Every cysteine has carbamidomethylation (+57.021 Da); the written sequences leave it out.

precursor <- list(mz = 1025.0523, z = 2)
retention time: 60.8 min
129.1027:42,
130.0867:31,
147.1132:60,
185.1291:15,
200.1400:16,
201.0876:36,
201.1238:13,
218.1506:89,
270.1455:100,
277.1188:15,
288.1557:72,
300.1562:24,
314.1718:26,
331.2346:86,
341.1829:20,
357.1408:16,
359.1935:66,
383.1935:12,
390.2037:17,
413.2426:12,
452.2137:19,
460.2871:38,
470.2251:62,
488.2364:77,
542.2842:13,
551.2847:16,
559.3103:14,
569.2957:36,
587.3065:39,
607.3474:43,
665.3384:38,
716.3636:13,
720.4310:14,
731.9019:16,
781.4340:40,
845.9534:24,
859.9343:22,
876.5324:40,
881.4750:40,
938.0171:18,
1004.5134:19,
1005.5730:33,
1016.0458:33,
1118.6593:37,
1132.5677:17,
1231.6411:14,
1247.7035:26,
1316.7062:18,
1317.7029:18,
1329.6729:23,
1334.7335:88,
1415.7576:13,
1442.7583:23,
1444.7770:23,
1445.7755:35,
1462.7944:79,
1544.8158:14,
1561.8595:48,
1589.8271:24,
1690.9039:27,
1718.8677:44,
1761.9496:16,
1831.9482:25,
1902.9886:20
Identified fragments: y1 = 147.1132, y2 = 218.1506, y3 = 331.2346, y5 = 607.3474, y6 = 720.4310, y7 = 876.5324, y8 = 1005.5730, y9 = 1118.6593, y10 = 1247.7035, y11 = 1334.7335, y12 = 1462.7944, y12++ = 731.9019, y13 = 1561.8595, y13++ = 781.4340, y14 = 1690.9039, y14++ = 845.9534, y15 = 1761.9496, y15++ = 881.4750, y16++ = 938.0171, b3 = 288.1557, b4 = 359.1935, b5 = 488.2364, b6 = 587.3065, b12 = 1329.6729, b12++ = 665.3384, b13 = 1442.7583, b14 = 1589.8271, b15 = 1718.8677, b15++ = 859.9343, b16 = 1831.9482, b17 = 1902.9886, y1-H2O = 129.1027, y1-NH3 = 130.0867, y2-H2O = 200.1400, y2-NH3 = 201.1238, y11-NH3 = 1317.7029, y12-H2O = 1444.7770, y12-NH3 = 1445.7755, b3-H2O = 270.1455, b4-H2O = 341.1829, b5-H2O = 470.2251, b6-H2O = 569.2957, a6 = 559.3103, p-H2O++ = 1016.0458, int. IA = 185.1291, int. AE = 201.0876, int. FE = 277.1188, int. AEV = 300.1562, int. IAE = 314.1718, int. IFE = 390.2037, int. IAEV = 413.2426
First choice: SSIAEVQSEIERIFELAK (confident, 99%)
Mods: none | Molecular formula: C90H149N23O31 | Calculated monoisotopic mass: 2048.0790 Da | Precursor mass error: +5.4 ppm | Explained intensity: 89% | Species: Homo sapiens | Order not shown by the fragments: none

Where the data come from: The sample comes from Homo sapiens. The digestion used trypsin. Fragmentation: HCD.